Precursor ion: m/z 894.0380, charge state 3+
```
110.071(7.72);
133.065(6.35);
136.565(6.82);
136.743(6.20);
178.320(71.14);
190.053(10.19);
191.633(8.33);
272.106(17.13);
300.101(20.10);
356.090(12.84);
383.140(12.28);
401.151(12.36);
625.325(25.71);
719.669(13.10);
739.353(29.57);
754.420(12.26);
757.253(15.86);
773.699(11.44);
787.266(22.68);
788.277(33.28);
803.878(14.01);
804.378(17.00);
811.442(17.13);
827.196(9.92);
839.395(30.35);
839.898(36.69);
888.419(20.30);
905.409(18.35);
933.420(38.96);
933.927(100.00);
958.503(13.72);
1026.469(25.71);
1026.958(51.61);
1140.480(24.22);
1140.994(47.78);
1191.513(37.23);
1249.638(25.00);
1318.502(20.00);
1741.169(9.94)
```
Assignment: C[+125.0477]ATC[+125.0477]GEGMAEC[+125.0477]PGHFGHIELSR
ID confidence: firm
Formula: C112H166N32O37S4
Explained intensity: 42%
Residues the ladder does not order: C1-A2, G5-E6, G7-M8, P12-H14, H17-R22
Explained peaks: {"immonium H": 110.071, "a2": 272.106, "b2": 300.101, "b3-H2O": 383.140, "b3": 401.151, "y11^2": 625.325, "y12^2": 739.353, "y6": 754.420, "y13^2": 803.878, "y13^2 M+1": 804.378, "y7": 811.442, "y14^2": 839.395, "y14^2 M+1": 839.898, "y16^2": 933.420, "y8": 958.503, "y18^2": 1026.469, "y19^2": 1140.480, "y11": 1249.638}

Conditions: The study covers Yarrowia lipolytica and Rhodotorula toruloides. Sample conditions: strain: IFO0880; material: cells; method: label-free data-dependent acquisition, Orbitrap Fusion Lumos. Peptides were generated by digestion with trypsin. Fragmentation by HCD.